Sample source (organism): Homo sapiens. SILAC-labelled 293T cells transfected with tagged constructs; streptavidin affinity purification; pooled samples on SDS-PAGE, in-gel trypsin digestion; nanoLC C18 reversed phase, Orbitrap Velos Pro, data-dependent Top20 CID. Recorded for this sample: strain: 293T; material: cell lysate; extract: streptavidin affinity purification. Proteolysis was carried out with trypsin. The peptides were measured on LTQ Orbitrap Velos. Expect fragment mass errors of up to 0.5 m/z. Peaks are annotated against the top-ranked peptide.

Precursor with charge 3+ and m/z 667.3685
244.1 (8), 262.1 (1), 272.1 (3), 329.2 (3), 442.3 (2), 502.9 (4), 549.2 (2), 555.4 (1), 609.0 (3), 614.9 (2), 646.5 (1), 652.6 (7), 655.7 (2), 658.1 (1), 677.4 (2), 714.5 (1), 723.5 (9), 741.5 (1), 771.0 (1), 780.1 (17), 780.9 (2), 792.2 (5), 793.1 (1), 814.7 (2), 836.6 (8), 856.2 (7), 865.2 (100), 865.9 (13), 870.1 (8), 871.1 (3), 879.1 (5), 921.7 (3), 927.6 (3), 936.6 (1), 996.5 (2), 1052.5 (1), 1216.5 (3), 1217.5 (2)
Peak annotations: 262.1 (y_2 +DK), 549.2 (y_5 +GTE), 677.4 (y_6 +K), 792.2 (y_7 +D), 502.9 (y_9 2+ +LV), 1216.5 (y_11 +PD), 723.5 (y_13 2+ +TK), 780.1 (y_14 2+ +L), 836.6 (y_15 2+ +I), 865.2 (y_16 2+ +G), 921.7 (y_17 2+ +I), 272.1 (b_2 +[Carbamidomethyl]-TI), 329.2 (b_3 +G), 442.3 (b_4 +I), 555.4 (b_5 +L), 996.5 (b_9), 870.1 (b_16 2+), 927.6 (b_17 2+ +D), 856.2 (y_16-H2O 2+), 793.1 (y_7 M+1), 1217.5 (y_11 M+1)
Top hit: [Carbamidomethyl]-TIGILTKPDLVDKGTEDK (highly likely, 85%); alternatively none of these (less likely, 15%)
Elemental formula: C87H150N22O31
Monoisotopic mass: 1999.0837 Da
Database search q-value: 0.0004
Observed mass: 1999.084 Da
Order not fixed by the main ion series: T6-K7, P8-D9, L10-V11, G14-E16